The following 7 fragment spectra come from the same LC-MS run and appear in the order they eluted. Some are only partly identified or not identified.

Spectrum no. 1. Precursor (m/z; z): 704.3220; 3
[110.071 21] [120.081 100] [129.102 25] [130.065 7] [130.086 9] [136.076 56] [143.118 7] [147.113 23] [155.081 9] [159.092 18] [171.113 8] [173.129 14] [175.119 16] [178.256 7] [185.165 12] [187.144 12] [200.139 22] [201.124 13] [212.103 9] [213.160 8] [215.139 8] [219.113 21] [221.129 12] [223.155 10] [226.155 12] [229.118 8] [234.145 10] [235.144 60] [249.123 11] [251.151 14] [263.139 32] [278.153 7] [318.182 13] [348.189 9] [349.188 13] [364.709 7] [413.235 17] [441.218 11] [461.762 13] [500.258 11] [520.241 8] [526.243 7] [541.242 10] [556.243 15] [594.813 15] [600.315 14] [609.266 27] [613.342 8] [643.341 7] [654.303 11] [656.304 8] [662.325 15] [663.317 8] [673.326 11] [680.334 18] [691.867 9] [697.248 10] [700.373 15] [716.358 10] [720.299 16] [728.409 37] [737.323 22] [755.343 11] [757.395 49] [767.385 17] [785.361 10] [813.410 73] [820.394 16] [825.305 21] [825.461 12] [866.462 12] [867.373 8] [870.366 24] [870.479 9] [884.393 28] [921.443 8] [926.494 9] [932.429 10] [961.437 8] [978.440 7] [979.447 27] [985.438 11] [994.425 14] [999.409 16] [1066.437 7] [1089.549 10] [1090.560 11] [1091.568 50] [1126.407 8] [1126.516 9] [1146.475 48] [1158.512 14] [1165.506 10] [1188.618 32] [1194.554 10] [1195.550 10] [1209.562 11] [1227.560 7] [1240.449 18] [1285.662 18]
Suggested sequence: N[Deamidated]LNHSLPSDFTFQNM[Oxidation]NSK (0.95)
Elemental formula: C90H135N25O32S
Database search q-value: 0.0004
Protein match: Serine/threonine-protein kinase 38 (Stk38, Q91VJ4)
Residues whose order the peaks leave open: N1-L2, N3-L6, P7-D9, N14-M15
Explained peaks: y(1) 147.113 | y(2) 234.145 | y(3) 348.189 | y(5) 609.266 | y(6) 737.323 | y(7) 884.393 | y(8) 985.438 | b(2) 229.118 | b(6) 680.334 | b(9) 979.447 | b(10) 1126.516 | b(11) 1227.560 | y(1)-H2O 129.102 | y(1)-NH3 130.086 | y(6)-CH4SO 673.326 | y(6)-NH3 720.299 | y(7)-CH4SO 820.394 | y(7)-NH3 867.373 | y(8)-CH4SO 921.443 | b(6)-H2O 662.325 | b(9)-H2O 961.437 | b(11)-H2O 1209.562 | a(2) 201.124 | imm(H) 110.071 | imm(F) 120.081

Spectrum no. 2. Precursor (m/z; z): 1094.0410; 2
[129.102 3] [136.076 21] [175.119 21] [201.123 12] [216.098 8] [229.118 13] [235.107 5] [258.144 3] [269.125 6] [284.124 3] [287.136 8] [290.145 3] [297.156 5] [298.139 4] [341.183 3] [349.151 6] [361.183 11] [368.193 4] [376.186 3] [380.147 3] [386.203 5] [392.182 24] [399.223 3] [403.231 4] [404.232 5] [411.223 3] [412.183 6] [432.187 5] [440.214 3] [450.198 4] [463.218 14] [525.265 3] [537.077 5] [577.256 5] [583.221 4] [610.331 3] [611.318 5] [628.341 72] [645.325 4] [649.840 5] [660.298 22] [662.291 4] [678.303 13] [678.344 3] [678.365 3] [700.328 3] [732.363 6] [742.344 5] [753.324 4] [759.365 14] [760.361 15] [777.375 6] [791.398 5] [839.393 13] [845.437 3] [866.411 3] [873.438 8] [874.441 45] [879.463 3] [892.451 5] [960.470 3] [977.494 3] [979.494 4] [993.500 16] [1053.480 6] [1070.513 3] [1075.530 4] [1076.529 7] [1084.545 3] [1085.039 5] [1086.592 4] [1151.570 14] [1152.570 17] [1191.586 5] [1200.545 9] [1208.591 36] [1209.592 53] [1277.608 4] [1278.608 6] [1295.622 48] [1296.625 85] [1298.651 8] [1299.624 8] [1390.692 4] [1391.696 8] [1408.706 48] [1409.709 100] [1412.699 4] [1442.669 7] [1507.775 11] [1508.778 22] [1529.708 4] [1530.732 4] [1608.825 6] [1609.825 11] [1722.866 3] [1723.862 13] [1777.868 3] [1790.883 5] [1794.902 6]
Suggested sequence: DLFANTVLSGGSTMYPGIADR as its M+2 isotope (0.25); another sequence or form (0.75)
Explained peaks: y(1) 175.119 | y(2) 290.145 | y(3) 361.183 | y(6) 628.341 | y(7) 791.398 | b(2) 229.118 | b(3) 376.186 | y(6)-H2O 610.331 | y(6)-NH3 611.318 | a(2) 201.123 | imm(Y) 136.076

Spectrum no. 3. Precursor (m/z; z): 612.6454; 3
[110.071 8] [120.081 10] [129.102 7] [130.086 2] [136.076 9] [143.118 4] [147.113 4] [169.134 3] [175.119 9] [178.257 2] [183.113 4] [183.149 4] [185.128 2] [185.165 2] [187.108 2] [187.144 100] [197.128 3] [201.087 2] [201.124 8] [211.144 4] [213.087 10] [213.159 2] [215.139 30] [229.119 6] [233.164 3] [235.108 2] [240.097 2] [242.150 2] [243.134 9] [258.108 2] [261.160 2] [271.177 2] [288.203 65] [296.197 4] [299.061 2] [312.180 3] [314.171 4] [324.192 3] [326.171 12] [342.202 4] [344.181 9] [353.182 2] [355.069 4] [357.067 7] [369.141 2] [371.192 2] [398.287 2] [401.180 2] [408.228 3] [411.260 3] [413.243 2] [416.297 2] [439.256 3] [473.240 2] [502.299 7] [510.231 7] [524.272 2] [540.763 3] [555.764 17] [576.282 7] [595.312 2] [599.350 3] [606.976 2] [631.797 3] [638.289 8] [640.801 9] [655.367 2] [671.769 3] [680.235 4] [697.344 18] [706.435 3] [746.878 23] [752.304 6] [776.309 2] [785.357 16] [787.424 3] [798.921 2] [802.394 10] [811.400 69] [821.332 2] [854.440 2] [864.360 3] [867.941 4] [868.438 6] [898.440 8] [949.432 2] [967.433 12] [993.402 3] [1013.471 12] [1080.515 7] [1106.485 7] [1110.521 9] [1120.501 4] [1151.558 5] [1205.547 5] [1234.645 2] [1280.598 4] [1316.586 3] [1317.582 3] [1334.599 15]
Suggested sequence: unidentified

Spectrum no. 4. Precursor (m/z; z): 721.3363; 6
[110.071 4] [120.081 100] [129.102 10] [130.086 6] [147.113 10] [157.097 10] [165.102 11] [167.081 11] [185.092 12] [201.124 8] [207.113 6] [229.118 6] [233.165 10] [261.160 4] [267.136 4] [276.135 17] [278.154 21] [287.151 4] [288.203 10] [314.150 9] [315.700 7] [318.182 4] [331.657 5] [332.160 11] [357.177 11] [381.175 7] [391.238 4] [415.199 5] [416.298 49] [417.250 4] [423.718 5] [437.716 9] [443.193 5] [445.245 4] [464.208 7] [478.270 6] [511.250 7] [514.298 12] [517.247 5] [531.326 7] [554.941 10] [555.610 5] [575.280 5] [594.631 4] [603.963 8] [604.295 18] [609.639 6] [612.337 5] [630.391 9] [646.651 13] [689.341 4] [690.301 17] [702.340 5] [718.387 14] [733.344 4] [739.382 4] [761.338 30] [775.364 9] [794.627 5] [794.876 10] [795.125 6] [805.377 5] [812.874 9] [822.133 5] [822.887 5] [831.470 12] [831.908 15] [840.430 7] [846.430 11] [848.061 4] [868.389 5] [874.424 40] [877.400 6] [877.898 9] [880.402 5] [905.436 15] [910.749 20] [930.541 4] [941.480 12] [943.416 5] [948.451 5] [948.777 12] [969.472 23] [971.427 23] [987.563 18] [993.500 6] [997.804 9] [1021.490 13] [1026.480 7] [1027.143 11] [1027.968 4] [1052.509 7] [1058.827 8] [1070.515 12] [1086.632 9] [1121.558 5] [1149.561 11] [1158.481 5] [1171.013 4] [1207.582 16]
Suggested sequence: FRC[Carbamidomethyl]PEALFQPSFLGME[Methyl]SC[Carbamidomethyl]GIHETTFNSIM[Oxidation]KC[Carbamidomethyl]DVDIR (0.25); another sequence or form (0.75)
Explained peaks: y(2) 288.203 | y(7) 905.436 | y(21)^3+ 848.061 | y(23)^3+ 910.749 | y(24)^3+ 948.451 | y(26)^3+ 1026.480 | y(27)^3+ 1058.827 | b(3) 464.208 | b(5) 690.301 | b(6) 761.338 | b(6)^2+ 381.175 | b(7) 874.424 | b(7)^2+ 437.716 | b(8) 1021.490 | b(8)^2+ 511.250 | b(9) 1149.561 | b(9)^2+ 575.280 | b(2)-NH3 287.151 | a(6) 733.344 | a(7) 846.430 | a(8) 993.500 | a(9) 1121.558 | int PSF-H2O 314.150 | int FLG 318.182 | int PSF 332.160 | int PSFL 445.245 | imm(H) 110.071 | imm(F) 120.081 | y(24)^3+ 13C 948.777

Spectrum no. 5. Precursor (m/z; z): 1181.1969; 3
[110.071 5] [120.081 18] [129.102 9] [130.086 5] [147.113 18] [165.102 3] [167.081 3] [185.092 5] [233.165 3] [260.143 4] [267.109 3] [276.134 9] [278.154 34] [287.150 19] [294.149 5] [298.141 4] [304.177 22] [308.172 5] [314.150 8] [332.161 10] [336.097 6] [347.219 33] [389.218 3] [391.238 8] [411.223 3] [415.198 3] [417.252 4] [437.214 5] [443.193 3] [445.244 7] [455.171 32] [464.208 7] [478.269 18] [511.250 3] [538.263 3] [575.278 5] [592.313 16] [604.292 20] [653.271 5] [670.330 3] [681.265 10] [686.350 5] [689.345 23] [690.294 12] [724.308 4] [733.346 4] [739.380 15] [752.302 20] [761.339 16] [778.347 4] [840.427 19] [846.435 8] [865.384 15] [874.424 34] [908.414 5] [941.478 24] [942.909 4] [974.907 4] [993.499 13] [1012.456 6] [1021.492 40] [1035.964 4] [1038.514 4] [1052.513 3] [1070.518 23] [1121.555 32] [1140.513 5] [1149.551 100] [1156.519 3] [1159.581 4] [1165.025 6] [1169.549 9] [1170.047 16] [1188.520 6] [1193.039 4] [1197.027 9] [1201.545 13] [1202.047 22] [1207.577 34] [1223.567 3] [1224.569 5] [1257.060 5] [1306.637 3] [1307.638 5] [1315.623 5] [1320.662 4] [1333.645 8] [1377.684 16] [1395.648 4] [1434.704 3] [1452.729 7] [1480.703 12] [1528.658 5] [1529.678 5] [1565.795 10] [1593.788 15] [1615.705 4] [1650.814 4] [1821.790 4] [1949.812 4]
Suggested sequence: FRC[Carbamidomethyl]PEALFQPSFLGM[Oxidation]ESC[Trioxidation]GIHETTFNSIMK (0.90)
Elemental formula: C154H233N39O49S4
Residues whose order the peaks leave open: F1-R2, P4-A6, P10-S11, M15-E16, S17-C18
Explained peaks: y(1) 147.113 | y(2) 278.154 | y(3) 391.238 | y(4) 478.269 | y(5) 592.313 | y(6) 739.380 | y(7) 840.427 | y(8) 941.478 | y(9) 1070.518 | y(10) 1207.577 | y(10)^2+ 604.292 | y(11) 1320.662 | y(12) 1377.684 | y(12)^2+ 689.345 | y(14) 1615.705 | y(17)^2+ 974.907 | y(21)^2+ 1197.027 | b(2) 304.177 | b(3) 464.208 | b(6) 761.339 | b(7) 874.424 | b(8) 1021.492 | b(8)^2+ 511.250 | b(9) 1149.551 | b(9)^2+ 575.278 | b(11) 1333.645 | b(12) 1480.703 | b(13) 1593.788 | b(14) 1650.814 | y(1)-H2O 129.102 | y(1)-NH3 130.086 | y(2)-H2O 260.143 | y(9)-H2O 1052.513 | y(17)-CH4SO^2+ 942.909 | y(21)-CH4SO^2+ 1165.025 | y(21)-NH3^2+ 1188.520 | b(2)-NH3 287.150 | b(11)-H2O 1315.623 | a(6) 733.346 | a(7) 846.435 | a(8) 993.499 | a(9) 1121.555 | a(13) 1565.795 | int PS-H2O 167.081 | int PS 185.092 | int HE 267.109 | int FQ 276.134 | int PEA 298.141 | int GIH 308.172 | int PSF-H2O 314.150 | int PSF 332.161 | int LFQ 389.218 | int PEAL 411.223 | int GIHE 437.214 | int PSFL 445.244 | int PEALFQ 686.350 | imm(H) 110.071 | imm(F) 120.081

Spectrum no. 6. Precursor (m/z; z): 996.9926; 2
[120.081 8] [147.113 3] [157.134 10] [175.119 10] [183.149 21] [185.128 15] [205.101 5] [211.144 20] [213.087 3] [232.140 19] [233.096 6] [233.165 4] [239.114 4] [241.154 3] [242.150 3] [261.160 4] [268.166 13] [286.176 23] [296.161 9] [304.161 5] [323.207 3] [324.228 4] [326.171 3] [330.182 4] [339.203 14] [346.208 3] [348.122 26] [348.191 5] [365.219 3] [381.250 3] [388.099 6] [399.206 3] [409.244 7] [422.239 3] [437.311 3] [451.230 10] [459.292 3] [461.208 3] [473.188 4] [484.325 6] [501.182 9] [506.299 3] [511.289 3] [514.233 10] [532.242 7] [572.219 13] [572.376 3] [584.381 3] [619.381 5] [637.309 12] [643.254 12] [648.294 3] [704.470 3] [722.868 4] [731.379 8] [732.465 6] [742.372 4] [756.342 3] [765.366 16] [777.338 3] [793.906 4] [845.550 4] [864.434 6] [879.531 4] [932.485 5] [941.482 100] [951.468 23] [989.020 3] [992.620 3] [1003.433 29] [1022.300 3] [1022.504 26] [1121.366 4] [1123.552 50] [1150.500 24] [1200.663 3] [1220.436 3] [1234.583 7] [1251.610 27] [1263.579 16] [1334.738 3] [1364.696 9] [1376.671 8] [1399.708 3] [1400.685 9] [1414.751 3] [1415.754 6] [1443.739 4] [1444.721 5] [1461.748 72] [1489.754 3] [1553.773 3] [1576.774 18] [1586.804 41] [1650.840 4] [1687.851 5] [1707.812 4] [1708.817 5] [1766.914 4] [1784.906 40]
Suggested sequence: ALTMDPLQTASVQWFER (0.99)
Elemental formula: C89H137N23O27S
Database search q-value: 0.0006
Protein match: Adenylosuccinate lyase (Adsl, P54822)
Residues whose order the peaks leave open: A1-L2
Explained peaks: y(1) 175.119 | y(2) 304.161 | y(3) 451.230 | y(4) 637.309 | y(5) 765.366 | y(6) 864.434 | y(7) 951.468 | y(8) 1022.504 | y(9) 1123.552 | y(10) 1251.610 | y(11) 1364.696 | y(12) 1461.748 | y(12)^2+ 731.379 | y(13) 1576.774 | y(14) 1707.812 | b(2) 185.128 | b(3) 286.176 | b(5) 532.242 | y(10)-NH3 1234.583 | y(12)-H2O 1443.739 | y(12)-NH3 1444.721 | y(12)-NH3^2+ 722.868 | b(3)-H2O 268.166 | b(4)-H2O 399.206 | b(5)-H2O 514.233 | a(2) 157.134 | int DPL 326.171 | int PLQ 339.203 | int TMD 348.122 | int LTMD 461.208 | int PLQTA 511.289 | imm(F) 120.081 | y(14) 13C 1708.817

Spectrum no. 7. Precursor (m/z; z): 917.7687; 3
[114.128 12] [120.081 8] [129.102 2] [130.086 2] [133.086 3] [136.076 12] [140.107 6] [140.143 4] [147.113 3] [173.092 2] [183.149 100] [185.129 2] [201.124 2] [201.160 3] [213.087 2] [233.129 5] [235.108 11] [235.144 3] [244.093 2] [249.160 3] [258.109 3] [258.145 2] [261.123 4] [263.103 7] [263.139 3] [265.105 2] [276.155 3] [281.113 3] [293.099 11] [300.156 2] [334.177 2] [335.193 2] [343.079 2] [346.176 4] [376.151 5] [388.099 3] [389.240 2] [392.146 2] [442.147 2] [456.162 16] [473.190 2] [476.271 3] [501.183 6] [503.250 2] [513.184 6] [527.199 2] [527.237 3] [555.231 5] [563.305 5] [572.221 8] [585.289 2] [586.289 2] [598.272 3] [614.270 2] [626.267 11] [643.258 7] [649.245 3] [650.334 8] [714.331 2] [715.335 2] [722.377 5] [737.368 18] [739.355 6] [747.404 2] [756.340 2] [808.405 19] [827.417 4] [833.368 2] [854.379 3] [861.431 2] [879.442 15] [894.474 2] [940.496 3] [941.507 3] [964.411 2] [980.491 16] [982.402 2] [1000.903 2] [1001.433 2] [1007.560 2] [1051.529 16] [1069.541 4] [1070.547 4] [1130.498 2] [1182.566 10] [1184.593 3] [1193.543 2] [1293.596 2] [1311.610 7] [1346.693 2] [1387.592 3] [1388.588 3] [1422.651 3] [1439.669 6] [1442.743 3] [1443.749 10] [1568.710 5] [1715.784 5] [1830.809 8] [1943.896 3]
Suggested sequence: EKLC[Carbamidomethyl]YVALGFEQEMATAASSSSLEK as its M+2 isotope (0.80); EKLC[Carbamidomethyl]YVALGFEQ[Deamidated]EMATAASSSSLEK as its M+1 isotope (0.10)
Protein match: Actin, cytoplasmic 1 (Actb, Q3TIJ9)
Explained peaks, assuming the first: y(1) 147.113 | y(2) 276.155 | y(3) 389.240 | y(4) 476.271 | y(5) 563.305 | y(6) 650.334 | y(7) 737.368 | y(8) 808.405 | y(9) 879.442 | y(10) 980.491 | y(11) 1051.529 | y(12) 1182.566 | y(13) 1311.610 | y(14) 1439.669 | y(15) 1568.710 | y(16) 1715.784 | b(2) 258.145 | y(1)-H2O 129.102 | y(1)-NH3 130.086 | y(9)-H2O 861.431 | y(14)-NH3 1422.651 | int YVA 334.177 | imm(F) 120.081 | imm(Y) 136.076

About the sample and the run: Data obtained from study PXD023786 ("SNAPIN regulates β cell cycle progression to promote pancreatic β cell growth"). Source organism: Mus musculus. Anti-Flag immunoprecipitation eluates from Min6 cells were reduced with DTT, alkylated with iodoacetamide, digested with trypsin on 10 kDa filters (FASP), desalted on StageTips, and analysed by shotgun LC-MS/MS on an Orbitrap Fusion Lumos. Sample conditions: strain: Min6; material: pancreatic beta cell line cells; treatment: anti-Flag pull-down; extract: Flag immunoprecipitation eluate. Proteins were digested with trypsin. Precursors were fragmented using HCD; instrument: Orbitrap Fusion Lumos.